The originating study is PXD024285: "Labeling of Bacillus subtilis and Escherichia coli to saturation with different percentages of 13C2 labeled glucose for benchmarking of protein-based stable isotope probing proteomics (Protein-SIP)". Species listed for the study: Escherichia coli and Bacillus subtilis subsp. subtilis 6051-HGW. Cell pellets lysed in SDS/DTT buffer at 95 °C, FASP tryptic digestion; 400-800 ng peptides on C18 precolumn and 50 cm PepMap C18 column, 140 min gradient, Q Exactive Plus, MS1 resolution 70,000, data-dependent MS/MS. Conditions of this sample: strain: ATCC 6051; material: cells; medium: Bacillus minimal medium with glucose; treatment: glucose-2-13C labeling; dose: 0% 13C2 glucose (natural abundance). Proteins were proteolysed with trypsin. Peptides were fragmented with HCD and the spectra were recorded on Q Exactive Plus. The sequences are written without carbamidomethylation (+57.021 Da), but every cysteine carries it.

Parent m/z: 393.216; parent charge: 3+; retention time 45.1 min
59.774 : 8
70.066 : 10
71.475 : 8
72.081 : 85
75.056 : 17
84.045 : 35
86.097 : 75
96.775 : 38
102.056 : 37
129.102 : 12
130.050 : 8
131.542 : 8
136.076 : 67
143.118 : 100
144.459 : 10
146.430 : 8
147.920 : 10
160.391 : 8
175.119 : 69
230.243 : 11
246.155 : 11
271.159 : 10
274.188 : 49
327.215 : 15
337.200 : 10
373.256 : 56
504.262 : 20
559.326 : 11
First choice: GIRYEGEVVR
Posterior probability: 0.99
Monoisotopic mass: 1176.6251 Da; Bond coverage: 6 of 9; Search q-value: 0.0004; Protein: Large ribosomal subunit protein uL6 (rplF, P46898); Location: 162-171; Measured neutral mass: 1176.626 Da; Order not shown by the fragments: G1-I2, Y4-E5, G6-E7
What each peak is: a2 143.118, imm. V 72.081, imm. L/I 86.097, y1 175.119, imm. Y 136.076, y3 373.256, y2 274.188, imm. E 102.056, imm. E-18 84.045, y8(2+) 504.262, b3 327.215, y5 559.326, y5-18(2+) 271.159